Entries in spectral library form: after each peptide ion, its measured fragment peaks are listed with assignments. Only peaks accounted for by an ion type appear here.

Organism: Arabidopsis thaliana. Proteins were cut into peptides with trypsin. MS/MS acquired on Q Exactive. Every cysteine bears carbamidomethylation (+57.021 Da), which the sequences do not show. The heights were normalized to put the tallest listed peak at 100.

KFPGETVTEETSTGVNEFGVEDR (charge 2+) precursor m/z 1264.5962
559.291/2% <b_5>
575.281/7% <y_5>
722.348/8% <y_6>
731.405/2% <a_7>
741.392/1% <b_7-H2O>
759.410/4% <b_7>
851.395/3% <y_7>
860.451/2% <b_8>
948.416/2% <y_8-NH3>
965.432/10% <y_8>
989.499/2% <b_9>
1118.010/26% <y_21-H2O^2>
1121.524/18% <y_10>
1127.014/100% <y_21^2>
1200.548/21% <y_22^2>
1222.576/12% <y_11>
1255.597/30% <prec-H2O^2>
1288.602/3% <b_12-H2O>
1309.605/25% <y_12>
1410.658/37% <y_13>
1539.692/40% <y_14>
1650.729/8% <y_15-H2O>
1668.747/40% <y_15>
1769.784/98% <y_16>
1806.836/7% <b_17>
1868.856/36% <y_17>
1969.899/40% <y_18>
2155.945/25% <y_20>
2253.007/58% <y_21>
Match probability: 99%